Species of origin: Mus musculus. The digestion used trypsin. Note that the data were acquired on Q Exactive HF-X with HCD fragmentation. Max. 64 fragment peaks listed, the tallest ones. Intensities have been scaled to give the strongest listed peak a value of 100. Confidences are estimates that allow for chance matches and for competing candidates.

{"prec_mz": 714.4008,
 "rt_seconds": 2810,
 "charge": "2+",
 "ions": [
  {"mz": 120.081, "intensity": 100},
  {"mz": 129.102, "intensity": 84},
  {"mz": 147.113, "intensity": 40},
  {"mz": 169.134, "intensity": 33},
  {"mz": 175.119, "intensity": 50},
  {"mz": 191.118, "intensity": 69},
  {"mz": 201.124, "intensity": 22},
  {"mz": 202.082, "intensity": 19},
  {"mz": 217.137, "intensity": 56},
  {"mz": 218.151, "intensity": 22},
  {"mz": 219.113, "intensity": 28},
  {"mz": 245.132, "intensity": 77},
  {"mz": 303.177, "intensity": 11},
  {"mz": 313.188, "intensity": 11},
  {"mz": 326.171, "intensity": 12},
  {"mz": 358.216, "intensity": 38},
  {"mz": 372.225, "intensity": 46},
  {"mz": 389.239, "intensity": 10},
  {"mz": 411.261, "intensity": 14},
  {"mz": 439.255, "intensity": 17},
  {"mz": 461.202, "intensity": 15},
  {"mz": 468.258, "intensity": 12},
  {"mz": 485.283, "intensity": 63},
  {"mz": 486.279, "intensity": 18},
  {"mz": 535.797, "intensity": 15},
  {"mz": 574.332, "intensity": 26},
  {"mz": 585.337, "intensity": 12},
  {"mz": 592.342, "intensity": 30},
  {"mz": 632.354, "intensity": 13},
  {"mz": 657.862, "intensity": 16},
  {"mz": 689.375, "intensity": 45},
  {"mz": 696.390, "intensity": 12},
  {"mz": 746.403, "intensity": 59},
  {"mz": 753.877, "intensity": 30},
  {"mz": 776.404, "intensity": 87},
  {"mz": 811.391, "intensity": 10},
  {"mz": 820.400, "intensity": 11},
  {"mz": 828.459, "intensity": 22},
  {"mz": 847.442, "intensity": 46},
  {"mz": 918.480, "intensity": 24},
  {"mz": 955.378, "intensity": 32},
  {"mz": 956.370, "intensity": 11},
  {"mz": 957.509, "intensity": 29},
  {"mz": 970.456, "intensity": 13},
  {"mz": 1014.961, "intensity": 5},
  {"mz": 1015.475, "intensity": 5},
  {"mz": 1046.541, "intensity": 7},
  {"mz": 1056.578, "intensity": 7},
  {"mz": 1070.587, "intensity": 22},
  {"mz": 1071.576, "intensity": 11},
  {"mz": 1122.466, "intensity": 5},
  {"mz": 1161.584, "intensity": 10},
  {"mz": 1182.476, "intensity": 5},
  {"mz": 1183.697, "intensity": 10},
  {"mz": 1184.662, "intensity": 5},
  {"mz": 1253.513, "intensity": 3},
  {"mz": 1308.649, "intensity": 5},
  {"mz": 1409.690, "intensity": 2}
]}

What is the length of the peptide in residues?
The peptide is 13 residues long.

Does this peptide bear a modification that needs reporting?
No modification to report.

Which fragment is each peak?
147.113: y_1 +K
218.151: y_2 +A
372.225: y_4 +PG
585.337: y_6 +VN
828.459: y_8 +KD
957.509: y_9 +E
1070.587: y_10 +L
535.797: y_10²⁺
592.342: y_11²⁺ +L
657.862: y_12²⁺ +M
245.132: b_2 +LM
358.216: b_3 +L
1056.578: b_9
129.102: y_1-H2O
201.124: y_2-NH3
217.137: a_2

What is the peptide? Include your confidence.
1. LMLLEKDVNPGAK: very high

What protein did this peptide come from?
Serine/arginine repetitive matrix protein 2 (Srrm2, Q8BTI8), residues 96 to 108.

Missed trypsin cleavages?
Yes, 1: after K6.

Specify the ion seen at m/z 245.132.
m/z 245.132 is labelled b_2, which refers to the first 2 residues (LM), charge 1+.

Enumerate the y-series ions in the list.
y1, y2, y4, y6, y8, y9, y10, y11 and y12.